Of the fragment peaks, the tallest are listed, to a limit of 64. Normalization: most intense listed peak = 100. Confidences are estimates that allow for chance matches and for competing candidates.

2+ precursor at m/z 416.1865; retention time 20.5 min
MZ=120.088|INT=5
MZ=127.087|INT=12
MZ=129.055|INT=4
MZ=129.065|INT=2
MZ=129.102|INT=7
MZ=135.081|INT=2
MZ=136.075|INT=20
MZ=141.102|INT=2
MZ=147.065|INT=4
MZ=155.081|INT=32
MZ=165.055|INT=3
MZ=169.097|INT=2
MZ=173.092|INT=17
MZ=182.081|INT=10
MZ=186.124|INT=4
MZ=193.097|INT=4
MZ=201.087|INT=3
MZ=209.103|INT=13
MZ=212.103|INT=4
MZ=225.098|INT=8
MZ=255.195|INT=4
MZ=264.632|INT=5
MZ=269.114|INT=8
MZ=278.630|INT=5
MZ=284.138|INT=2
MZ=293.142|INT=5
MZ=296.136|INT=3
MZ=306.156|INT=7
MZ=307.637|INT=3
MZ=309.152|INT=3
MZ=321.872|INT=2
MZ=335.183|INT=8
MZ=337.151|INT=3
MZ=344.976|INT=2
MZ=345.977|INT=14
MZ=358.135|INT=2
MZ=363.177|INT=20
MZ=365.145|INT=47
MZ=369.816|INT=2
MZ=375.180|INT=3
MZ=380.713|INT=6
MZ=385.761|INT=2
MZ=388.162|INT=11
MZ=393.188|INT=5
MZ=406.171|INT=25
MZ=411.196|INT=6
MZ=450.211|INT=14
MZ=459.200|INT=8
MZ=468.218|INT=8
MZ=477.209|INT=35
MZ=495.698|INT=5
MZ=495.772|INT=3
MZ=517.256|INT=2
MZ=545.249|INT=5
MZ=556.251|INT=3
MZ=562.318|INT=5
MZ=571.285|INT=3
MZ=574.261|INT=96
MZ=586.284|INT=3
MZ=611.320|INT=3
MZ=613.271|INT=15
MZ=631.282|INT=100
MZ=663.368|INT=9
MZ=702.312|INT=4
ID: EAGPAHSY [very high]
PTMs: none
Chemical formula: C36H50N10O13
Monoisotopic mass: 830.3559 Da
Mass error: +3.1 ppm
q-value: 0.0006
Protein match: E1A-binding protein p400 (EP400, Q96L91)
Taxon: Homo sapiens
Precursor neutral mass: 830.358 Da
Explained peaks: 631.282 y6 | 574.261 y5 | 477.209 y4 | 155.081 internal GP | 406.171 y3 | 363.177 internal GPAH | 136.075 imm. Y | 173.092 a2 | 613.271 y6-18 | 209.103 internal AH | 127.087 internal GP-28 | 388.162 y3-18 | 182.081 y1 | 459.200 y4-18 | 225.098 internal HS | 269.114 y2 | 306.156 internal PAH | 393.188 internal PAHS | 278.630 y5-18^2+ | 545.249 b6-18 | 201.087 b2 | 296.136 internal AHS | 337.151 b4-18 | 556.251 y5-18 | 169.097 internal PA | 129.065 internal AG | 141.102 internal PA-28

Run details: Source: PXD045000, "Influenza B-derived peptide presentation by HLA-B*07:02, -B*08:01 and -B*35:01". Sample organism: Homo sapiens. Experimental condition: strain: C1R.B*35:01; material: B-lymphoblastoid cells; genotype: transfected with HLA-B*35:01; treatment: uninfected; extract: HLA class I peptides immunopurified with W6/32 antibody; fraction: pool 5. No protease step here; the peptides were measured undigested. The instrument was Q Exactive.